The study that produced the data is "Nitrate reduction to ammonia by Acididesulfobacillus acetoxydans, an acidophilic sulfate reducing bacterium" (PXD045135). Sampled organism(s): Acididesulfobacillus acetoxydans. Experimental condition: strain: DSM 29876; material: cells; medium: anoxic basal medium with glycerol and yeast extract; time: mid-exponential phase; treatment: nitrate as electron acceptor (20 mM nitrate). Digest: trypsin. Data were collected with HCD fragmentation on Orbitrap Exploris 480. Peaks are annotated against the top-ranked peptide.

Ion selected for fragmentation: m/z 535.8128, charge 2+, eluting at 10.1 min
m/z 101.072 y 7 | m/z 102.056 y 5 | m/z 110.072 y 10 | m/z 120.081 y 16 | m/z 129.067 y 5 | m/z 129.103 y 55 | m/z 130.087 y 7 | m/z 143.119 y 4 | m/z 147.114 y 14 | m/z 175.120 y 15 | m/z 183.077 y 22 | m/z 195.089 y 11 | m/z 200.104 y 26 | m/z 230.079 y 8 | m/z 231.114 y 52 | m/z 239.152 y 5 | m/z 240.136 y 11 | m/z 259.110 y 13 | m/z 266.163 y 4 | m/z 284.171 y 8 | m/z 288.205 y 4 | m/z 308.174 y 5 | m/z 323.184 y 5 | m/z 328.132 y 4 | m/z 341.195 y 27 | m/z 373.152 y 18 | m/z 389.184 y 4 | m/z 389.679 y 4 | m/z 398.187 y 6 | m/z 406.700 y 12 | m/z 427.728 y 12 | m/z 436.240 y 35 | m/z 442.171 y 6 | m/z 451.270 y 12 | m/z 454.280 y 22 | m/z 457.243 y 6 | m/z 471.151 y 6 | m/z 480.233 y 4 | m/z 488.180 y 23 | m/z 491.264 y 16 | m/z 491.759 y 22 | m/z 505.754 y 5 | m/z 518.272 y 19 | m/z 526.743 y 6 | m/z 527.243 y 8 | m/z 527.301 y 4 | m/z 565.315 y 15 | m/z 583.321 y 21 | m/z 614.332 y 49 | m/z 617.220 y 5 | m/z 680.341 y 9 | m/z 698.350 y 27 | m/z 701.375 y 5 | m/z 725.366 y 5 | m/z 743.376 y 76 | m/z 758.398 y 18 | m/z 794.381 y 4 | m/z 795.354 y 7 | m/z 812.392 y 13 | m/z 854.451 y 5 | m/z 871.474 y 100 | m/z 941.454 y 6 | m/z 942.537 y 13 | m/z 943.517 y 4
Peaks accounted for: {"y1": 175.120, "y2": 288.205, "y5": 701.375, "y6": 758.398, "y7": 871.474, "y7(2+)": 436.240, "y7-NH3": 854.451, "y7-NH3(2+)": 427.728, "precursor-NH3(2+)": 527.301, "int. IGH": 308.174, "imm(E)": 102.056, "imm(H)": 110.072, "imm(F)": 120.081}
Peptide: KAIGHEFIR, confident
Chemical formula: C49H79N15O12
Calculated monoisotopic mass: 1069.6033 Da
Error: +7.3 ppm
From protein: GMP synthase [glutamine-hydrolyzing] (guaA, A0A8S0VWK5)
Organism: Acididesulfobacillus acetoxydans
Observed mass: 1069.611 Da
Probable second peptide in the scan: AQKEYYLR (2+, m/z 535.79): b2 200.104, y3 451.270, b4 457.243, y4 614.332, y5 743.376